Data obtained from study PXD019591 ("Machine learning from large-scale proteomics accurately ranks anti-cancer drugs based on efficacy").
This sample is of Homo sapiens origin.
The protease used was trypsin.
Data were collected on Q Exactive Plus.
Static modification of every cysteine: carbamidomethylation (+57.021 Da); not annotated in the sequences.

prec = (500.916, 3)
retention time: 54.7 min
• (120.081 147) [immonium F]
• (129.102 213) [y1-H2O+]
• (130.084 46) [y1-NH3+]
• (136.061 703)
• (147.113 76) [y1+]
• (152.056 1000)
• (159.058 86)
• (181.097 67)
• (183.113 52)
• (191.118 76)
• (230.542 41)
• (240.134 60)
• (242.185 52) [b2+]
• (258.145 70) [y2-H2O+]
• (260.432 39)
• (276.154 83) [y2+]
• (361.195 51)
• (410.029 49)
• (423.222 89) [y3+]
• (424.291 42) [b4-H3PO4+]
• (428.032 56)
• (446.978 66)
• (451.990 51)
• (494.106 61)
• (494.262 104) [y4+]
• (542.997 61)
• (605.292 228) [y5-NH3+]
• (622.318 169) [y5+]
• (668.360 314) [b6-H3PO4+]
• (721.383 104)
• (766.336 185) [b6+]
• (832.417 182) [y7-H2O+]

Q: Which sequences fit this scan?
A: KIS(+79.97)LEDIQAFEK (prob. 0.99)

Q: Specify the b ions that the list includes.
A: b2 and b6.

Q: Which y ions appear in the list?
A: y1, y2, y3, y4 and y5.

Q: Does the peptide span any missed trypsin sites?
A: No cut occurred after K1, so the count is 1.